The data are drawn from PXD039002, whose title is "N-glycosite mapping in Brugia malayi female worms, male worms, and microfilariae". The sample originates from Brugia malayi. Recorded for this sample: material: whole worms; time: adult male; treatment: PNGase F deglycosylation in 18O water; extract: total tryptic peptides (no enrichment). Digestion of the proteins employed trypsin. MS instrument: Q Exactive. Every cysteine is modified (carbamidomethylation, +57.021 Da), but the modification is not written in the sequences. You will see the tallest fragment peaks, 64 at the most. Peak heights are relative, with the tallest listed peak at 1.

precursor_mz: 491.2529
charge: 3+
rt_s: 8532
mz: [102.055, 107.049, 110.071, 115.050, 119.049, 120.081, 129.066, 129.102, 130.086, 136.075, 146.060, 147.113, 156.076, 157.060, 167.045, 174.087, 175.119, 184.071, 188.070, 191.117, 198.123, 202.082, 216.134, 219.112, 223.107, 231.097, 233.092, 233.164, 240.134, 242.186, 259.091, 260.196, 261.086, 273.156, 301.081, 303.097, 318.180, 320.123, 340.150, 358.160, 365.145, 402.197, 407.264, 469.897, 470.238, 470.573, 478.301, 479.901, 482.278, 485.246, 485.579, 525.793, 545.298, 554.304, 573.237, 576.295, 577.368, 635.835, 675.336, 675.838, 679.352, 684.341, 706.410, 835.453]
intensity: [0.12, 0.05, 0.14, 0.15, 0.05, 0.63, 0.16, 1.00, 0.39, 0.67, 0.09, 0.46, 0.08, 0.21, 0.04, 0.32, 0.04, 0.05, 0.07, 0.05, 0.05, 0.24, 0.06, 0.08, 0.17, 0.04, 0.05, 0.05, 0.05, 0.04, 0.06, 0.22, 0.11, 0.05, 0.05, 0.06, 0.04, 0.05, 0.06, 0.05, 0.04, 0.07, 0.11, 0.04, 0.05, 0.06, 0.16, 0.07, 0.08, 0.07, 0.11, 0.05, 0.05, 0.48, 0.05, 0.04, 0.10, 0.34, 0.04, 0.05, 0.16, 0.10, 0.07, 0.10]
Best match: NSYGSKEEVAFLK
Reliability: high
Elemental formula: C66H102N16O22
Bonds covered: 12 of 12
Organism: Brugia malayi
Explained peaks: 129.10 y1-H2O, 136.08 imm(Y), 120.08 imm(F), 554.30 y10 2+, 147.11 y1, 130.09 y1-NH3, 635.84 y11 2+, 174.09 a2, 202.08 b2, 260.20 y2, 478.30 y4, 679.35 y12 2+, 102.06 imm(E), 407.26 y3, 485.58 precursor-NH3 3+, 835.45 y7, 577.37 y5, 219.11 int(AF), 482.28 y8 2+, 485.25 precursor-H2O 3+, 706.41 y6, 402.20 int(GSKE), 259.09 int(EE), 340.15 int(EEV-H2O), 216.13 int(SK), 184.07 b2-H2O, 358.16 int(EEV), 198.12 int(SK-H2O), 273.16 int(GSK), 545.30 y10-H2O 2+, 525.79 y9 2+, 191.12 int(AF-CO), 365.15 b3, 318.18 int(VAF), 231.10 int(EE-CO), 242.19 y2-H2O